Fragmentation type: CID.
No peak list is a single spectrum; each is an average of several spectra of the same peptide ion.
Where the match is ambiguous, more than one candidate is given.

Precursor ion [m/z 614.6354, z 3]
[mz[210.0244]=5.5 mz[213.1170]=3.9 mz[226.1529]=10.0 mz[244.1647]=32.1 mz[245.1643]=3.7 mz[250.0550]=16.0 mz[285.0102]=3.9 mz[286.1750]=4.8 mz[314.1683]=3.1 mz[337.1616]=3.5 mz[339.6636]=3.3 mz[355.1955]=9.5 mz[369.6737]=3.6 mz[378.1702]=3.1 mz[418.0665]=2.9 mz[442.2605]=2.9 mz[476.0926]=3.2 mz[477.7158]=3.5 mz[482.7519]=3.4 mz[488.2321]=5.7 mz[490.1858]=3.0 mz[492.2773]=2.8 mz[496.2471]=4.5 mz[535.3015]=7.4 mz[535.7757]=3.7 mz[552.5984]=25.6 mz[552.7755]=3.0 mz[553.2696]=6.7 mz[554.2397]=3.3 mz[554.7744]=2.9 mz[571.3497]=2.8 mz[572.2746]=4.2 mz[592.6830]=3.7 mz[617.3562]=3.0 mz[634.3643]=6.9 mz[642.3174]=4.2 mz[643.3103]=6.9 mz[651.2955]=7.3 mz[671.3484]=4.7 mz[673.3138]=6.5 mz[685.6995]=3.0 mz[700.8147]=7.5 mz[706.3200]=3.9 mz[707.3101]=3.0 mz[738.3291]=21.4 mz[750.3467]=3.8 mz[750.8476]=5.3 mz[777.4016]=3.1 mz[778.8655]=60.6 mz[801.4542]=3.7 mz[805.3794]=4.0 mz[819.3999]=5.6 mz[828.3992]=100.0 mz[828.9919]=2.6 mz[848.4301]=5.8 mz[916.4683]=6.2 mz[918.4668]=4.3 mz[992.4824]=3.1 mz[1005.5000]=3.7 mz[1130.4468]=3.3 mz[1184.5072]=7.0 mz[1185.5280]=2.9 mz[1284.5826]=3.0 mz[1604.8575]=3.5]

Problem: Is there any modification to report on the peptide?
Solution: None.

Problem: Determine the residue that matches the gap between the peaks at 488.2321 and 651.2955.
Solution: The gap is 163.0634, which matches tyrosine (Y), residue mass 163.0633.

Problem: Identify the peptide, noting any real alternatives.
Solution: SVVGVDRDYLSYDEPK
Assignment confidence: almost certain, 99%

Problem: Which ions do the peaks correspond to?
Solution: 226.1529 y2-H2O, 244.1647 y2, 245.1643 y2 M+1, 286.1750 b3, 355.1955 y3-H2O, 369.6737 y6^2, 442.2605 b5, 488.2321 y4, 496.2471 b9^2, 552.5984 y14^3, 552.7755 b10^2, 643.3103 y10^2, 651.2955 y5, 700.8147 y11^2, 738.3291 y6, 750.3467 y12^2, 750.8476 y12^2 M+1, 778.8655 y13^2, 819.3999 y14-H2O^2, 828.3992 b8